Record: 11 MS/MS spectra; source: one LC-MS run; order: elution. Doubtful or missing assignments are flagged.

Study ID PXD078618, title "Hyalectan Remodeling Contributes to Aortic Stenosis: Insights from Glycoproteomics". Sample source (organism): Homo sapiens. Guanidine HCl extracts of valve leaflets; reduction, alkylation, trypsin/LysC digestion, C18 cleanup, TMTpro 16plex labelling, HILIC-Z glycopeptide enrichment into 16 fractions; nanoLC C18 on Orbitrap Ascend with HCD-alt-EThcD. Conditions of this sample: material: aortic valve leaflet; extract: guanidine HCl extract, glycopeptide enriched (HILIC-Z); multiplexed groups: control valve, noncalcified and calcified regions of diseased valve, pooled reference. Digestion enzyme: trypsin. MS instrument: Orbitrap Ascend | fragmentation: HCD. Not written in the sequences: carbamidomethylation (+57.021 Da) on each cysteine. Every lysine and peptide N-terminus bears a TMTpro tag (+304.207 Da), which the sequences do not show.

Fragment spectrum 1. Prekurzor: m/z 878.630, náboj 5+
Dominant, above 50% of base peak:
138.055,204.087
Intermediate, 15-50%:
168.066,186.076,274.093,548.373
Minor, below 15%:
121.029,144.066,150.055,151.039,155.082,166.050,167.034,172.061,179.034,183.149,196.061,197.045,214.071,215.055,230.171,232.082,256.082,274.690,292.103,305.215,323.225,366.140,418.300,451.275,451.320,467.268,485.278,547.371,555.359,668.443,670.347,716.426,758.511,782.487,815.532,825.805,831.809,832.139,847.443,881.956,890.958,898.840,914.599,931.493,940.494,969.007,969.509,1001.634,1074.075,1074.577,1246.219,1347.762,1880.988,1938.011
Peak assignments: 138.055 [ox HexNAc fragment], 204.087 [ox HexNAc], 548.373 [y2], 274.093 [ox NeuAc-H2O], 168.066 [ox HexNAc-2H2O], 186.076 [ox HexNAc-H2O], 144.066 [ox HexNAc fragment], 366.140 [ox HexHexNAc], 274.690 [y2++], 815.532 [y5], 451.320 [y1], 292.103 [ox NeuAc], 758.511 [y4], 1347.762 [Y1++], 1074.577 [Y4+++], 898.840 [Y1+++], 155.082 [GP internal], 555.359 [b2], 305.215 [intact tag], 451.275 [b5-H2O++], 668.443 [b3], 418.300 [b1], 782.487 [b4], 1246.219 [Y0++], 1001.634 [y7], 914.599 [y6]
Assignment: LHINHNNLTESVGPLPK with an N-glycan of about 1898 Da, composition not settled
Posterior probability: 90%
Competing matches: nothing close

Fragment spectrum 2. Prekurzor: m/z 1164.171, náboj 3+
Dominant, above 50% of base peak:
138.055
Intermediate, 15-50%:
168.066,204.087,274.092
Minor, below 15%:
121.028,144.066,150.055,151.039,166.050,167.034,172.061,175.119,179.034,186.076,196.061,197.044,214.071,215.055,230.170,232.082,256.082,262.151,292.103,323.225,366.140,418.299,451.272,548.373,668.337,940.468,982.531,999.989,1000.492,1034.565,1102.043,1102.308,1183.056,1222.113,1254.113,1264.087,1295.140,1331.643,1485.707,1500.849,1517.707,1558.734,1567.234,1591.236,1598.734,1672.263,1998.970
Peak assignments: none
Assignment: not identified

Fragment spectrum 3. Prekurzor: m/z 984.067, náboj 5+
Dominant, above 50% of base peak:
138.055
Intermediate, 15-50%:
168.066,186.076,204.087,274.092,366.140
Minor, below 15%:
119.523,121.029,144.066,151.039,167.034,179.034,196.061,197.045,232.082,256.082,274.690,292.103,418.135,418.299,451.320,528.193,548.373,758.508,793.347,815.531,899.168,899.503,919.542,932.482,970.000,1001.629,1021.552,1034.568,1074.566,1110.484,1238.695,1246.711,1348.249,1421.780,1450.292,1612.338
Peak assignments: none
Assignment: unknown

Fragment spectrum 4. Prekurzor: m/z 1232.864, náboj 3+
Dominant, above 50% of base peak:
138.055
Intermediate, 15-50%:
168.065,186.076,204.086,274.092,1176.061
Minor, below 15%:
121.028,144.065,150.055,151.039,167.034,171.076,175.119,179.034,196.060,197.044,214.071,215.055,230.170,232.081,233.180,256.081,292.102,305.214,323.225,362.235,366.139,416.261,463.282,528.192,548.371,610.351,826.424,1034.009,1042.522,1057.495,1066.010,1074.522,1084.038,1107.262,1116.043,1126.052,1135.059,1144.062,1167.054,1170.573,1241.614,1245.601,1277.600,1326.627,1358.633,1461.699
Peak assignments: 138.055 [ox HexNAc fragment], 204.086 [ox HexNAc], 274.092 [ox NeuAc-H2O], 168.065 [ox HexNAc-2H2O], 186.076 [ox HexNAc-H2O], 1176.061 [Y1++], 366.139 [ox HexHexNAc], 144.065 [ox HexNAc fragment], 292.102 [ox NeuAc], 826.424 [b5], 175.119 [y1], 1170.573 [b8], 1277.600 [Y2++], 1057.495 [b7], 1241.614 [b9], 1074.522 [y9-NH3], 1358.633 [Y3++], 305.214 [intact tag], 610.351 [b3], 362.235 [b1], 416.261 [y3], 463.282 [b2], 528.192 [ox Hex2HexNAc]
Assignment: GTFTDCALAN[+1548.5448]M[+15.9949]TEQIR
Posterior probability: 90%
Competing matches: nothing close

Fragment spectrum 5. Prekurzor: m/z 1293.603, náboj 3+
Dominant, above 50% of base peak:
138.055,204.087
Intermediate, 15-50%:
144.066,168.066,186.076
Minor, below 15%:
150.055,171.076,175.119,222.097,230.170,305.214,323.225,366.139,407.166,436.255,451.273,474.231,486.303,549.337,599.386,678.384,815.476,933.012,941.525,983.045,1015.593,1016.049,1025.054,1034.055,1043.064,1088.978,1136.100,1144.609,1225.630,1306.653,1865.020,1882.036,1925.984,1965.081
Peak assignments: 204.087 [ox HexNAc], 138.055 [ox HexNAc fragment], 186.076 [ox HexNAc-H2O], 144.066 [ox HexNAc fragment], 168.066 [ox HexNAc-2H2O], 1043.064 [Y1++], 1015.593 [y9-H2O], 366.139 [ox HexHexNAc], 1144.609 [Y2++], 941.525 [Y0++], 175.119 [y1], 486.303 [y4], 815.476 [y7-H2O], 436.255 [b1], 1882.036 [Y0], 1306.653 [Y4++], 1225.630 [Y3++], 678.384 [b3], 305.214 [intact tag], 549.337 [b2], 599.386 [y5]
Assignment: MIENGSLSFLPTLR with an N-glycan of about 1997 Da, composition not settled
Posterior probability: 90%
Competing matches: nothing close

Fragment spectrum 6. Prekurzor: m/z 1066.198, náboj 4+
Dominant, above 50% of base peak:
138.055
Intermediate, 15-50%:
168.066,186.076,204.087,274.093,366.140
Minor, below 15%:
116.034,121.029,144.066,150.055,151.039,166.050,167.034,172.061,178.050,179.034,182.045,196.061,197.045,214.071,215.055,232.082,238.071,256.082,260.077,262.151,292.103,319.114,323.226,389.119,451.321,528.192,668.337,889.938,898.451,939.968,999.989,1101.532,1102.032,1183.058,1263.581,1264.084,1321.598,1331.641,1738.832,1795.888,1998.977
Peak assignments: 138.055 [ox HexNAc fragment], 204.087 [ox HexNAc], 274.093 [ox NeuAc-H2O], 168.066 [ox HexNAc-2H2O], 186.076 [ox HexNAc-H2O], 366.140 [ox HexHexNAc], 999.989 [Y1++], 144.066 [ox HexNAc fragment], 292.103 [ox NeuAc], 262.151 [y2], 668.337 [y6], 1998.977 [Y1], 1264.084 [Y4++ isotope], 1101.532 [y10], 1263.581 [Y4++], 898.451 [Y0++], 1795.888 [Y0], 528.192 [ox Hex2HexNAc]
Assignment: FENQTGFPPPDSR, glycosylated (about 2466 Da of glycan, composition uncertain)
Posterior probability: 90%
Competing matches: nothing close

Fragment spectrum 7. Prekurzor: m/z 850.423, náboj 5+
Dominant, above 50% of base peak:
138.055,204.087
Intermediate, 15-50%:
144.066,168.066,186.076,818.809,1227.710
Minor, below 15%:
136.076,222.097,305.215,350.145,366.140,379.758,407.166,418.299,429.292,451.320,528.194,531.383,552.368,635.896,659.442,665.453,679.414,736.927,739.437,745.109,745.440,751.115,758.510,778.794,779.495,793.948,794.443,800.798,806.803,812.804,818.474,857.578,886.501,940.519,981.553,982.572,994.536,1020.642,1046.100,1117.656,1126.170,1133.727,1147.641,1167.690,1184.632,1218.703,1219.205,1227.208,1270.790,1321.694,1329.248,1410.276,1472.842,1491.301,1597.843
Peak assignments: none
Assignment: no reliable match

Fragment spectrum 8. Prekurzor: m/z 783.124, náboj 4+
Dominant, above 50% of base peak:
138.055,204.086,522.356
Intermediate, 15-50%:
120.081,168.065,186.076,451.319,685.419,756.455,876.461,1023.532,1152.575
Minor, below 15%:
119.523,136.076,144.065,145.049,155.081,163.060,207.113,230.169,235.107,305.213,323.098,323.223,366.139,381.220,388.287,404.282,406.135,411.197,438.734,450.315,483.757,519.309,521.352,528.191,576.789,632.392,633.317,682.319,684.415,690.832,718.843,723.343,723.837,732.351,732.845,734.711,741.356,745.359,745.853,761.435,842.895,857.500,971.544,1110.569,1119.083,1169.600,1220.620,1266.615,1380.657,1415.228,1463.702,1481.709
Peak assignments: 138.055 [ox HexNAc fragment], 204.086 [ox HexNAc], 522.356 [y2], 685.419 [y3], 876.461 [b5], 451.319 [y1], 168.065 [ox HexNAc-2H2O], 186.076 [ox HexNAc-H2O], 120.081 [immonium F], 756.455 [y4], 1152.575 [b7], 1023.532 [b6], 761.435 [b4], 519.309 [b2], 136.076 [immonium Y], 1119.083 [Y0++], 404.282 [b1], 632.392 [b3], 1266.615 [b8], 144.065 [ox HexNAc fragment], 857.500 [y5], 235.107 [AY internal], 1380.657 [b9], 305.213 [intact tag], 366.139 [ox HexHexNAc], 207.113 [AY-CO internal], 1481.709 [b10], 1220.620 [Y1++], 971.544 [y6], 528.191 [ox Hex2HexNAc], 1463.702 [b10-H2O]
Assignment: VDLEDFEN[+892.3172]NTAYAK
Posterior probability: 90%
Competing matches: nothing close

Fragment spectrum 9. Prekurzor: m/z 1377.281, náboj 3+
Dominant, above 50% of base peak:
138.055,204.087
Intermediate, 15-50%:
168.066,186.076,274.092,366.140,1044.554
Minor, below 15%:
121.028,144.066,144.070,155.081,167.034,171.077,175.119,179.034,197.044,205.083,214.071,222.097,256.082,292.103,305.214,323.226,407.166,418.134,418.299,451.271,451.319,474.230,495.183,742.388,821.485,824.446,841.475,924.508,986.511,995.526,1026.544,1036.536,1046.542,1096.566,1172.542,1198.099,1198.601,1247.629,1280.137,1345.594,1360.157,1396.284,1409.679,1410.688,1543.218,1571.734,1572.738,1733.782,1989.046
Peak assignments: none
Assignment: unassigned

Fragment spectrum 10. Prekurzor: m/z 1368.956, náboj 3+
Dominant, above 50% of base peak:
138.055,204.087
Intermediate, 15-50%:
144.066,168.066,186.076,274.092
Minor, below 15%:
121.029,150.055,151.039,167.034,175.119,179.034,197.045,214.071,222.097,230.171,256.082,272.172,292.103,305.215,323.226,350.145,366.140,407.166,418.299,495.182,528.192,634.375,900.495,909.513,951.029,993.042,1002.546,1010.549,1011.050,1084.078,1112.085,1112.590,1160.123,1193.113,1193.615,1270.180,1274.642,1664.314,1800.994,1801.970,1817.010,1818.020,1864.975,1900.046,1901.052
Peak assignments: 138.055 [ox HexNAc fragment], 204.087 [ox HexNAc], 186.076 [ox HexNAc-H2O], 168.066 [ox HexNAc-2H2O], 274.092 [ox NeuAc-H2O], 144.066 [ox HexNAc fragment], 366.140 [ox HexHexNAc], 1011.050 [Y1++ isotope], 1010.549 [Y1++], 292.103 [ox NeuAc], 1193.615 [Y3++ isotope], 1818.020 [Y0 isotope], 634.375 [b3], 418.299 [b1], 1112.085 [Y2++], 272.172 [y2], 305.215 [intact tag], 1193.113 [Y3++], 528.192 [ox Hex2HexNAc], 1817.010 [Y0], 175.119 [y1]
Assignment: ITDIENGSLANIPR plus an N-glycan near 2288 Da; its composition is open
Posterior probability: 90%
Competing matches: nothing close

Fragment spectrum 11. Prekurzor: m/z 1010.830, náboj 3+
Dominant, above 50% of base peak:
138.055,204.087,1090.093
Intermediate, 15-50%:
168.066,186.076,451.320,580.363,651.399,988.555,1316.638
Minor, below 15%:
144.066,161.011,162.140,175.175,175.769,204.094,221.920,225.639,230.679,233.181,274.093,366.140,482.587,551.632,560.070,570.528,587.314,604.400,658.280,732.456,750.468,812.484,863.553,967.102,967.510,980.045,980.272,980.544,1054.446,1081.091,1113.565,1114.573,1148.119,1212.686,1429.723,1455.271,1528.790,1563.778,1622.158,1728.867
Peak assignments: 138.055 [ox HexNAc fragment], 204.087 [ox HexNAc], 1090.093 [Y1++], 651.399 [y3], 451.320 [y1], 580.363 [y2], 186.076 [ox HexNAc-H2O], 168.066 [ox HexNAc-2H2O], 988.555 [Y0++], 750.468 [y4], 732.456 [y4-H2O], 144.066 [ox HexNAc fragment], 1212.686 [y8], 863.553 [y5], 366.140 [ox HexHexNAc], 1113.565 [b7]
Assignment: N[+1054.3700]MTLFSDLVAEK
Posterior probability: 90%
Competing matches: nothing close